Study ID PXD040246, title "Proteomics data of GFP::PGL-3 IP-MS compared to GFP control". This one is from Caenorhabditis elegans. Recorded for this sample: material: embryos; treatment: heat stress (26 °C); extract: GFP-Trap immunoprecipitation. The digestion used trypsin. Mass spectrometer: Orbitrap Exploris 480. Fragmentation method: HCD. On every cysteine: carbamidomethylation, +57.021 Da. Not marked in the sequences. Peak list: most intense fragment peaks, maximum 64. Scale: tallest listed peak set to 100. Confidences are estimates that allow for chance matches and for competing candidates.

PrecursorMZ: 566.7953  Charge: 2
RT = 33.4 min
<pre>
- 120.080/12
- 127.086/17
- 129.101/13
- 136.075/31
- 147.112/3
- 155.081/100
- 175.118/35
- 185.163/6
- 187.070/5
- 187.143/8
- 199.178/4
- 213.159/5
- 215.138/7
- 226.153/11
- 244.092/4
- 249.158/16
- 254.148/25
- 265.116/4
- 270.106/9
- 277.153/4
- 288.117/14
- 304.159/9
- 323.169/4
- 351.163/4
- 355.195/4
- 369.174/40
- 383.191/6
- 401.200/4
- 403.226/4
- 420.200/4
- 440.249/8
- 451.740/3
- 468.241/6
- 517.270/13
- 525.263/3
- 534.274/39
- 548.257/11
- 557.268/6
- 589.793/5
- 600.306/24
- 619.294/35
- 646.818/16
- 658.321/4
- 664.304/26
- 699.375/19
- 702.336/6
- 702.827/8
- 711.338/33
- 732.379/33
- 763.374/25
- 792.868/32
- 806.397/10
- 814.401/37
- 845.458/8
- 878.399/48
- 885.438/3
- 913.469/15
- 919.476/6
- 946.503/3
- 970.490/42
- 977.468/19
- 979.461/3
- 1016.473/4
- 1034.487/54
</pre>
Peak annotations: {"175.118": "y1", "420.200": "y3", "548.257": "y4", "619.294": "y5", "732.379": "y6", "845.458": "y7", "946.503": "y8", "187.070": "b2", "288.117": "b3", "401.200": "b4", "270.106": "b3-H2O", "383.191": "b4-H2O"}
Sequence: ADTLLAQMNR
Estimated confidence: firm, 99%
Formula: C46H81N15O16S; Calculated monoisotopic mass: 1131.5706 Da; Mass error: +4.8 ppm; Explained intensity: 16%; Backbone bonds with an ion: 7 of 9; Protein's organism: Caenorhabditis elegans; Order not fixed by the main ion series: A1-D2, M8-N9